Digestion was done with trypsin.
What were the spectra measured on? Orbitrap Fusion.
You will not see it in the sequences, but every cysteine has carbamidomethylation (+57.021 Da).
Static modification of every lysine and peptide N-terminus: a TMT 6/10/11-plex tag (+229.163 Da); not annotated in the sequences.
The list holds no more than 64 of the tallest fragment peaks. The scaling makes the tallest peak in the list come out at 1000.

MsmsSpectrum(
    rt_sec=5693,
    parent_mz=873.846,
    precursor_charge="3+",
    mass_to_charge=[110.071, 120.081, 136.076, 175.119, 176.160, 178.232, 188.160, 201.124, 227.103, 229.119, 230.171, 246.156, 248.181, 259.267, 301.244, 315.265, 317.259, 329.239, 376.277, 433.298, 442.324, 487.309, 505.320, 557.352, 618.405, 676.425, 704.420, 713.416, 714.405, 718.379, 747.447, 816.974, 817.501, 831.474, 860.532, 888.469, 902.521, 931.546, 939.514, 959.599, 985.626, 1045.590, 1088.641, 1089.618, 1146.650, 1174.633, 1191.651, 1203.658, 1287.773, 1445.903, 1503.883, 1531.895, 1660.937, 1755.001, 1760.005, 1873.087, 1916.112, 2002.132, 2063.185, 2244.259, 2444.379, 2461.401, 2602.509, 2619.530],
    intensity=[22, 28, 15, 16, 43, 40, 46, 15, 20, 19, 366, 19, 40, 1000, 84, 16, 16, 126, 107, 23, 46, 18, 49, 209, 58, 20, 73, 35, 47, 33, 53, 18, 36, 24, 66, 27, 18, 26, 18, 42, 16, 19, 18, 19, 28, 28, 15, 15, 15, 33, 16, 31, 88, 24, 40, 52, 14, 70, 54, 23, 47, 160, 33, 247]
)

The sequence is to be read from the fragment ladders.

The precursor at m/z 873.846, charge 3+, has a neutral mass of 2618.516 Da.

Stepping through the y ions from the C-terminus, beginning from water plus a proton (19.018):
y1 376.277: +357.259 = K(+229.16)
y2 505.320: +129.043 = E
y3 618.405: +113.085 = L/I
y4 747.447: +129.042 = E
y5 860.532: +113.085 = L/I
y6 959.599: +99.067 = V
y7 1088.641: +129.042 = E
y8 1445.903: +357.262 = K(+229.16)
y? 1916.112: +470.209 = a gap, left open
y? 2063.185: +147.073 = F
Remaining mass between the last y ion and MH+: 556.34 = a gap, left open

Reading from the N-terminal end, the b series starts at a proton (1.007):
b1 329.239: +328.232 = V with the terminal +229.16
b2 442.324: +113.085 = L/I
b3 557.352: +115.028 = D
b4 704.420: +147.068 = F
b5 817.501: +113.081 = L/I
b6 931.546: +114.045 = N
b7 1045.590: +114.044 = N
b8 1174.633: +129.043 = E
b9 1531.895: +357.262 = K(+229.16)
b10 1660.937: +129.042 = E
b11 1760.005: +99.068 = V
b12 1873.087: +113.082 = L/I
b13 2002.132: +129.045 = E
b15 2244.259: +242.127 = possibly E + L/I (order not shown)
Gap from the last b ion to MH+ - H2O: 357.25 = K(+229.16)

Calculated mass 2618.514 Da; matched peptide VIDFINNEKEVLEIEK. The steps do not tell L from I, so the letters chosen there are not shown by the ladders.

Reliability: high, 99%
Assignments:
120.081  immonium F
230.171  whole tag
301.244  a1
329.239  b1
376.277  y1
442.324  b2
487.309  y2-H2O
505.320  y2
557.352  b3
618.405  y3
676.425  a4
704.420  b4
747.447  y4
817.501  b5
860.532  y5
931.546  b6
959.599  y6
1045.590  b7
1088.641  y7
1089.618  y14 2+
1174.633  b8
1445.903  y8
1531.895  b9
1660.937  b10
1760.005  b11
1873.087  b12
1916.112  y12
2002.132  b13
2063.185  y13
2244.259  b15
2619.530  parent